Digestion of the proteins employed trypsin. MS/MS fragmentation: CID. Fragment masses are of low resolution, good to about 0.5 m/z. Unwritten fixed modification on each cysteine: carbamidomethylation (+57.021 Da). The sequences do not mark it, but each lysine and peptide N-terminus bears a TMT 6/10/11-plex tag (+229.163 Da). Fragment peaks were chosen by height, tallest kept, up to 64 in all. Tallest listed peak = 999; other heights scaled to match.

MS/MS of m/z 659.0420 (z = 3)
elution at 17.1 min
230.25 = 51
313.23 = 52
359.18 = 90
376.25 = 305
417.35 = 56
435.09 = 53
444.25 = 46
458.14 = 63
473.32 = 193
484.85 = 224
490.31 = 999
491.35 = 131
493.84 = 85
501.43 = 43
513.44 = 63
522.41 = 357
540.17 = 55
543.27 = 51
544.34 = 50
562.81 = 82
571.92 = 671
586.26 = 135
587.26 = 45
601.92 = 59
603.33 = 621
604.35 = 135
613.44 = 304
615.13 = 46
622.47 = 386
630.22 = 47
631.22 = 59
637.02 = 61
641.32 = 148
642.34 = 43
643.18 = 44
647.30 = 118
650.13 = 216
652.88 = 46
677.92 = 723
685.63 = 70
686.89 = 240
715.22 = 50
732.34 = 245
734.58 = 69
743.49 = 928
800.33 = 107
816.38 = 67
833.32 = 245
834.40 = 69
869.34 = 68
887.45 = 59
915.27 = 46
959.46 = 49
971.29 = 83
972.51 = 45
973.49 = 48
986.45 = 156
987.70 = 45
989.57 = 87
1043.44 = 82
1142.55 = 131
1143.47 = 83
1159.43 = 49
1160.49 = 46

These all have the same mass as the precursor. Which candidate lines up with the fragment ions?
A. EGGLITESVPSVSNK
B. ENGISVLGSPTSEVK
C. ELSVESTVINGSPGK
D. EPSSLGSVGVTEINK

D (EPSSLGSVGVTEINK).

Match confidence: confident, 99%
Fragment annotation:
359.18,b1
376.25,y1
417.35,y5++
444.25,b7++
473.32,y2-NH3
484.85,b8-H2O++
490.31,y2
491.35,y2 isotope
493.84,b8++
522.41,b9++
543.27,b3
562.81,b10-H2O++
571.92,b10++
586.26,y3-NH3
587.26,y3-NH3 isotope
603.33,y3
604.35,y3 isotope
613.44,b11-H2O++
622.47,b11++
630.22,b4
677.92,b12-H2O++
686.89,b12++
732.34,y4
743.49,b13++
800.33,b6 or b14++
816.38,y5-NH3
833.32,y5
834.40,y5 isotope
869.34,b7-H2O
887.45,b7
986.45,b8
989.57,y7
1043.44,b9
1142.55,b10
1143.47,b10 isotope